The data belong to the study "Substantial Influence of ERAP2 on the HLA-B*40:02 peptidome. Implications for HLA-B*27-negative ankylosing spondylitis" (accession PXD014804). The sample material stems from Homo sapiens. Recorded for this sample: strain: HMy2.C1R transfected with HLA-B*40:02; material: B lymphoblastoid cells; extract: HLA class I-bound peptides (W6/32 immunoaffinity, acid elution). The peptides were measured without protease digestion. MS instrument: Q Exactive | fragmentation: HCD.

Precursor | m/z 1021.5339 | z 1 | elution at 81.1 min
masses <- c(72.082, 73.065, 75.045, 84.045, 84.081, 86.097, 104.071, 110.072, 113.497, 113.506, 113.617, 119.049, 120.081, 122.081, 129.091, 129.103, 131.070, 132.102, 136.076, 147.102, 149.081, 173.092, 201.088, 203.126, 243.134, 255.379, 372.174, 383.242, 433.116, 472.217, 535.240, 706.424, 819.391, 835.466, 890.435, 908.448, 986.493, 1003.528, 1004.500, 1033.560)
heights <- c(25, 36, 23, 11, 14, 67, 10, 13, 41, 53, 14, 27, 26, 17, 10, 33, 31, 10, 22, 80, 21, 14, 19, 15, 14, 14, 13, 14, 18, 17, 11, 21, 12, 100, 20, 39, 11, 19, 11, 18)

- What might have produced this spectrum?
  GEERSLFAL - 0.99

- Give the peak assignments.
  y7 at 835.466, imm(L/I) at 86.097, imm(F) at 120.081, y6 at 706.424, b8 at 890.435, prec-H2O at 1003.528, b4 at 472.217, b7 at 819.391, prec-NH3 at 1004.500, imm(E-H2O) at 84.045, y1 at 132.102

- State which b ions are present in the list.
  b4, b7 and b8.

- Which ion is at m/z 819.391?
  The ion at m/z 819.391 is b7, corresponding to the first 7 residues (GEERSLF), charge 1+.

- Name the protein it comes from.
  DNA replication ATP-dependent helicase/nuclease DNA2 (DNA2, P51530), residues 522 to 530.

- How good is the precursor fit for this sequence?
  Calculated m/z: 1021.5313; error: +2.6 ppm.